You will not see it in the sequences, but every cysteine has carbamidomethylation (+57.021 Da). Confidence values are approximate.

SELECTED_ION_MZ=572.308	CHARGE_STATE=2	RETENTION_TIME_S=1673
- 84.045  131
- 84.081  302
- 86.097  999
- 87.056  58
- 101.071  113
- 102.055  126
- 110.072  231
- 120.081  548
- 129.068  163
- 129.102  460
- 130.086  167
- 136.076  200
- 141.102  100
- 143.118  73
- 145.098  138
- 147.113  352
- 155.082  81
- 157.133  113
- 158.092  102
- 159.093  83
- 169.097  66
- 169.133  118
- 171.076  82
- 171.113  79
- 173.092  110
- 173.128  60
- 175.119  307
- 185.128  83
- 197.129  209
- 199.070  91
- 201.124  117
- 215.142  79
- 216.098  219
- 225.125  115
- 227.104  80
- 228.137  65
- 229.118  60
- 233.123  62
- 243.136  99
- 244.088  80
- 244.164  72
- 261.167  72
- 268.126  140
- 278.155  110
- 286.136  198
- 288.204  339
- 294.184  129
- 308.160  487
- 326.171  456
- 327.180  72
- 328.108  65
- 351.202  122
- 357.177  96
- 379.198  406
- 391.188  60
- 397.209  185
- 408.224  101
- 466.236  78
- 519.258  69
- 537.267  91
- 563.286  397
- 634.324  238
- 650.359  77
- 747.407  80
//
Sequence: [Glu->pyro-Glu]-EITALAPSTMK (75%)
Precursor neutral mass: 1142.601 Da
Fragment ions:
- 84.05: a_1
- 84.08: immonium K-NH3
- 86.10: immonium L/I
- 102.06: immonium E
- 129.10: y_1-H2O
- 130.09: y_1-NH3
- 141.10: internal-AP-CO
- 145.10: internal-TA-CO
- 147.11: y_1
- 155.08: internal-TA-H2O
- 157.13: internal-AL-CO
- 169.10: internal-AP
- 173.09: internal-TA
- 185.13: internal-AL
- 197.13: a_2
- 225.13: b_2
- 278.16: y_2
- 308.16: b_3-H2O
- 326.17: b_3
- 357.18: internal-APST
- 379.20: y_3
- 397.21: b_4
- 466.24: y_4
- 563.29: y_5
- 634.32: y_6
- 747.41: y_7

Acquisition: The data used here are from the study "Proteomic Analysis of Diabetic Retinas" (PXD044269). Sampled organism(s): Mus musculus. Conditions of this sample: strain: C57BL/6J; material: retina; extract: global proteome (no glycan enrichment). Protease used: trypsin. Acquisition: HCD on LTQ Orbitrap Velos.